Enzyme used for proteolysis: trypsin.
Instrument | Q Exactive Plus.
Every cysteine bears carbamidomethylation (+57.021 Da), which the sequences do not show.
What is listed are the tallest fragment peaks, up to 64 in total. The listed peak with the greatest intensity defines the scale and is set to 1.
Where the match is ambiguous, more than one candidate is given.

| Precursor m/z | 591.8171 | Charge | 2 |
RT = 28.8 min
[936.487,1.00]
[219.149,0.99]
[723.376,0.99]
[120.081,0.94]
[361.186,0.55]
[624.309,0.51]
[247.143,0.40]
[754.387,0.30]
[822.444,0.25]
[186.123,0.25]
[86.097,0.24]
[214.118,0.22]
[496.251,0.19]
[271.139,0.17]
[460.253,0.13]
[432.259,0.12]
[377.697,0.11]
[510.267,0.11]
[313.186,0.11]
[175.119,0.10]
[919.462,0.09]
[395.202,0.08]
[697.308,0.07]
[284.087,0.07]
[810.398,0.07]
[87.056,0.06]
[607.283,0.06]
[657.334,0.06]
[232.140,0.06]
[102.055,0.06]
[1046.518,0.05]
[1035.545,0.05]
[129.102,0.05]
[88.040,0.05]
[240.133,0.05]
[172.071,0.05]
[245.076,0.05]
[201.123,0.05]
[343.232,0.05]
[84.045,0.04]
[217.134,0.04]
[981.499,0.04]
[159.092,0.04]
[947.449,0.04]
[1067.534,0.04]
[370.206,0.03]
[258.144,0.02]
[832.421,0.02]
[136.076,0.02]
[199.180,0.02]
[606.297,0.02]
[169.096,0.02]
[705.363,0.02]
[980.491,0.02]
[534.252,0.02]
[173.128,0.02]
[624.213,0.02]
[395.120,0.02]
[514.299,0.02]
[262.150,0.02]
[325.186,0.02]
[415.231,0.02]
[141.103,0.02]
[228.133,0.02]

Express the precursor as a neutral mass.
Subtract 1.00728 from the m/z and multiply the result by 2: 1181.620 Da.

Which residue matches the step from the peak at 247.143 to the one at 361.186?
Observed difference: 114.043. Matching residue: asparagine (N). Residue mass: 114.043.

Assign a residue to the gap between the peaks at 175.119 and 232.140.
Difference 57.021, in line with glycine (G) (residue mass 57.021).

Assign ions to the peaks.
175.119,y1 +R
232.140,y2 +G
395.202,y3 +Y
496.251,y4 +T
624.309,y5 +Q
723.376,y6 +V
822.444,y7 +V
936.487,y8 +N
247.143,b2 +FV
361.186,b3 +N
460.253,b4 +V
606.297,y5-H2O
607.283,y5-NH3
705.363,y6-H2O
919.462,y8-NH3
219.149,a2
432.259,a4
186.123,internal VN-CO
214.118,internal VN
228.133,internal VQ
313.186,internal VNV
84.045,immonium Q-NH3
87.056,immonium N
120.081,immonium F
136.076,immonium Y

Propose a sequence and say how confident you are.
1. FVNVVQTYGR	99%
Probable co-eluting peptide: ISGLIYEETR/2 at m/z 590.81, with b2 201.123, b3 258.144, y4 534.252, y5 697.308, y6 810.398, y9 1067.534